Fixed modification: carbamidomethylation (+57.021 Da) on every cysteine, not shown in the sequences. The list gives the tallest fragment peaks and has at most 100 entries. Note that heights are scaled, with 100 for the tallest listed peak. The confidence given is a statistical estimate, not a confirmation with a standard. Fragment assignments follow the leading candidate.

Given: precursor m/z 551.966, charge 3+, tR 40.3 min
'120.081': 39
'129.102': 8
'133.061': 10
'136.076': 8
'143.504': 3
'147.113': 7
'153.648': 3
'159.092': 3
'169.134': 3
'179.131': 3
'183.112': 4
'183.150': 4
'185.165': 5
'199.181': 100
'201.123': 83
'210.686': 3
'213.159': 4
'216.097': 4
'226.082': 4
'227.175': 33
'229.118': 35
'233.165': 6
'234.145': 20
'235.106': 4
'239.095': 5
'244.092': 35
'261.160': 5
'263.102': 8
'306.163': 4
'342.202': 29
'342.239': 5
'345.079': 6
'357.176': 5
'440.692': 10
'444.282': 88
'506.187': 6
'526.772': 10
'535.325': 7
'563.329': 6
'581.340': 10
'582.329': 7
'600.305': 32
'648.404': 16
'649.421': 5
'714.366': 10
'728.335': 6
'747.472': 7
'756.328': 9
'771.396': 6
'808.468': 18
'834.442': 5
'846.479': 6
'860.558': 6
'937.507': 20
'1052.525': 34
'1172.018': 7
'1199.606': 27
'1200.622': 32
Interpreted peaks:
- 147.113: y1 +K
- 234.145: y2 +S
- 444.282: y4 +PL
- 581.340: y5 +H
- 808.468: y7 +NL
- 937.507: y8 +E
- 526.772: y9(2+) +D
- 1199.606: y10 +F
- 600.305: y10(2+)
- 714.366: y12(2+) +DI
- 227.175: b2 +LL
- 342.202: b3 +D
- 129.102: y1-18
- 563.329: y5-18
- 199.181: a2
- 183.112: int(LS-18)
- 201.123: int(LS)
- 216.097: int(EN-28)
- 226.082: int(EN-18)
- 229.118: int(LD)
- 233.165: int(IF-28)
- 235.106: int(FD-28)
- 244.092: int(EN)
- 261.160: int(IF)
- 263.102: int(FD)
- 357.176: int(ENL)
- 506.187: int(FDEN)
- 120.081: Imm-F
Top hit: LLDIFDENLHPLSK (99%)
Mods: none; Chemical formula: C76H120N18O23; Protein match: Cyclin-Y (CCNY, Q8ND76); Position in protein: 141-154; Protein's organism: Homo sapiens; Measured neutral mass: 1652.876 Da

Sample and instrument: This one is from Homo sapiens. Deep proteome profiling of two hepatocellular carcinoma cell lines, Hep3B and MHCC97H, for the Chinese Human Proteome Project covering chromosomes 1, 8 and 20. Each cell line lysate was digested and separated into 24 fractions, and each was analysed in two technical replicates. Sample conditions: run type: fraction series; strain: Hep3B; material: cells; health: hepatocellular carcinoma; method: Q Exactive, data-dependent LC-MS/MS; fraction: fraction 13. Ions fragmented via HCD.